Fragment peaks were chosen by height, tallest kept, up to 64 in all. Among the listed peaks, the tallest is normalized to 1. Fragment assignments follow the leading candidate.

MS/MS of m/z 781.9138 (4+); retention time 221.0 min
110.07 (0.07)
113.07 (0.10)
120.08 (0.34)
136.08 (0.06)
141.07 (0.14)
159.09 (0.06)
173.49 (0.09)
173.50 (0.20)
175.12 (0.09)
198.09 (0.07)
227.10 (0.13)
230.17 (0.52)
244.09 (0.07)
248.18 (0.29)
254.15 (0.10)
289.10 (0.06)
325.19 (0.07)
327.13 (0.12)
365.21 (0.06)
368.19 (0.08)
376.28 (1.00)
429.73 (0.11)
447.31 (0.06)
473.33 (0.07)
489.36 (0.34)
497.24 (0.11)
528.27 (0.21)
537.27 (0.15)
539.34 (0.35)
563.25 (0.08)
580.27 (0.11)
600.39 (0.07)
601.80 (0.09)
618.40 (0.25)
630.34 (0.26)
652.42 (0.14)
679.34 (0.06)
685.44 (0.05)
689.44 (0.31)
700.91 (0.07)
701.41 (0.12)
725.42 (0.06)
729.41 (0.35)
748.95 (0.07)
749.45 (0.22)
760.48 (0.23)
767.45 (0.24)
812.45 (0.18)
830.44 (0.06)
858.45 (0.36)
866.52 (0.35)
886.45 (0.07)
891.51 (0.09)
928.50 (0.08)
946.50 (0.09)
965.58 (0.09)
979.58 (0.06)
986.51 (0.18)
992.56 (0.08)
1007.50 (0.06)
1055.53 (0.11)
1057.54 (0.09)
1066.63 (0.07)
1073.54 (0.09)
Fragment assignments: imm. Y 136.08, imm. W 159.09, intact tag 230.17, y1 376.28, y2 539.34, b5 701.41, y3 725.42, y4 812.45, b8-H2O 928.50, b8 946.50
Peptide call: [TMT6plex]-VTVGDSASLQC[Carbamidomethyl]QLAGTPEIGVSWYK[TMT6plex]
Est. probability: 90%
Modified residues: a TMT 6/10/11-plex tag on the N-terminus, carbamidomethylation on C11 and a TMT 6/10/11-plex tag on K25; Precursor error: -1.8 ppm; Explained intensity: 25%; Neutral mass: 3123.626 Da; Order not fixed by the main ion series: V1-D5, S6-S8, L9-V21

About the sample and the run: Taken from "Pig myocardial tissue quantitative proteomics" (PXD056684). In terms of species, the sample is from Sus scrofa domesticus. Experimental condition: strain: Large White; material: myocardial tissue. Proteolysis was carried out with trypsin. Acquisition details: instrument Orbitrap Fusion, fragmentation HCD.